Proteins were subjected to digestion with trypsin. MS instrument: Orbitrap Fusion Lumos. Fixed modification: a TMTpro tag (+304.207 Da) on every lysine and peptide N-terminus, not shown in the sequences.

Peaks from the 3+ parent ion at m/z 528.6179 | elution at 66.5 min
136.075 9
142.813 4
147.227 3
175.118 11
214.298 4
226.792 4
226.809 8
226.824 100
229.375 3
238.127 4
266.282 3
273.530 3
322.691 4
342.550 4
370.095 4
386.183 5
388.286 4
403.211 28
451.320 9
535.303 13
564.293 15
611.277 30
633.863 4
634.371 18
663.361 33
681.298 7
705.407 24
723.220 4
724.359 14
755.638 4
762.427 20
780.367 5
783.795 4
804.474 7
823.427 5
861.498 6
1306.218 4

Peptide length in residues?
11 residues.

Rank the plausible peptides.
TEVAVVYDPMR [99%]

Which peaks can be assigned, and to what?
- 136.075: Imm-Y
- 175.118: y1
- 386.183: y3-17
- 403.211: y3
- 535.303: b2
- 634.371: b3
- 681.298: y5
- 705.407: b4
- 780.367: y6
- 804.474: b5

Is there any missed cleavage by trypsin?
It has none.

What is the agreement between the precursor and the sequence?
Theoretical m/z = 528.6189, thus error = -2.0 ppm.